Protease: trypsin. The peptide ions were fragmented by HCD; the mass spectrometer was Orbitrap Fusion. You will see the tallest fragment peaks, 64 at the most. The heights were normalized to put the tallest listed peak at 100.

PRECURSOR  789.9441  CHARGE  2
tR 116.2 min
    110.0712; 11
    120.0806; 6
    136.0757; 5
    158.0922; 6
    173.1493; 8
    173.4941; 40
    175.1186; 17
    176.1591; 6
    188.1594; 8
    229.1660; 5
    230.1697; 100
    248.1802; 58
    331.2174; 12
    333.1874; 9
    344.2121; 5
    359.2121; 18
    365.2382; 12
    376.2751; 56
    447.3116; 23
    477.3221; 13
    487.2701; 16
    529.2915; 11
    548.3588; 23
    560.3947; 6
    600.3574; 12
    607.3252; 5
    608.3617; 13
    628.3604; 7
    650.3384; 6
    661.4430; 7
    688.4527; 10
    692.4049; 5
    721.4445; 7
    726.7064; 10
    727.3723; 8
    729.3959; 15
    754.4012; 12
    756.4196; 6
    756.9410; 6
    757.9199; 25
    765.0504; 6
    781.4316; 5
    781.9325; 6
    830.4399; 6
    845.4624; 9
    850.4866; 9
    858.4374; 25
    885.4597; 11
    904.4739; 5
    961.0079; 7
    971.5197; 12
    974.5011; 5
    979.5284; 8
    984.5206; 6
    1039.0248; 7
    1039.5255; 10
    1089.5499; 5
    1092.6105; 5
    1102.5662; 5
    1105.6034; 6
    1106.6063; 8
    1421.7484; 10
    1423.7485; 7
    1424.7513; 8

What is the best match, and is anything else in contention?
[+229.1629]-EQLEEIMTK[+229.1629]
P(correct): 99%

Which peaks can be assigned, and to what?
{"376.2751": "y1", "477.3221": "y2", "608.3617": "y3", "721.4445": "y4", "850.4866": "y5", "979.5284": "y6", "1092.6105": "y7", "359.2121": "b1", "487.2701": "b2", "600.3574": "b3", "729.3959": "b4", "858.4374": "b5", "971.5197": "b6", "1102.5662": "b7", "331.2174": "a1", "830.4399": "a5", "781.4316": "p-NH3++", "230.1697": "intact tag", "781.9325": "p-NH3++ M+1"}

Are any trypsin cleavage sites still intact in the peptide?
None present.

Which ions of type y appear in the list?
y1, y2, y3, y4, y5, y6 and y7.